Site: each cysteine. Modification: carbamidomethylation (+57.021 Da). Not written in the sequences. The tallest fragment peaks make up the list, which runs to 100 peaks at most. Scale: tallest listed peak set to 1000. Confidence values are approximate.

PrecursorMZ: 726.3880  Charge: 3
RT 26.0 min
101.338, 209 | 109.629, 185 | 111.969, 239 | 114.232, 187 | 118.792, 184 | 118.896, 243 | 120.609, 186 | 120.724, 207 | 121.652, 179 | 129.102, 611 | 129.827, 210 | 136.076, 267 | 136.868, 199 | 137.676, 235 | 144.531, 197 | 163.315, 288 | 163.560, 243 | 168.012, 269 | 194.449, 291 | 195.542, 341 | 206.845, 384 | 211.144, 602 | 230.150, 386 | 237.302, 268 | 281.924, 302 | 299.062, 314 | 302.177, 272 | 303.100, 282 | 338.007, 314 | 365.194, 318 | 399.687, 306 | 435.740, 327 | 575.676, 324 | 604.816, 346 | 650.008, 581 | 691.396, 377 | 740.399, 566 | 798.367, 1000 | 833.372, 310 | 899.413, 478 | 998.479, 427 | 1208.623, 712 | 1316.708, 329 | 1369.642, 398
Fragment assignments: 230.150 is b(2), 399.687 is y(6)^2, 604.816 is y(10)^2, 650.008 is y(18)^3, 798.367 is y(6), 899.413 is y(7), 998.479 is y(8), 1208.623 is y(10)
Sequences that fit:
1) TKGPDAASKLPLVTPHTQCR | 90%
PTMs: only the fixed ones | Chemical formula: C93H157N29O29S | Calculated monoisotopic mass: 2176.1423 Da | Error: -0.0 ppm | Explained intensity: 28% | Cleavages seen: 5 of 19 | From protein: 26S proteasome regulatory subunit 4 (PSMC1, P62191) | Residues: 40-59 | Stretches of unproven order: T1-K2, G3-L10, P11-L12, P15-R20

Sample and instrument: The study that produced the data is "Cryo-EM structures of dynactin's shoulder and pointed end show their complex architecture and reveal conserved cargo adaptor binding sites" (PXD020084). The sample material stems from Homo sapiens. Experimental condition: run type: fraction series; material: purified dynactin complex from brain; treatment: BS3 crosslinking; dose: 1.5 mM BS3; time: 2 hours crosslinking at 4 °C; extract: strong cation exchange crosslink enrichment; fraction: SCX fractions 24-27. The peptides come from proteins digested with trypsin. Instrument of acquisition: Orbitrap Fusion Lumos.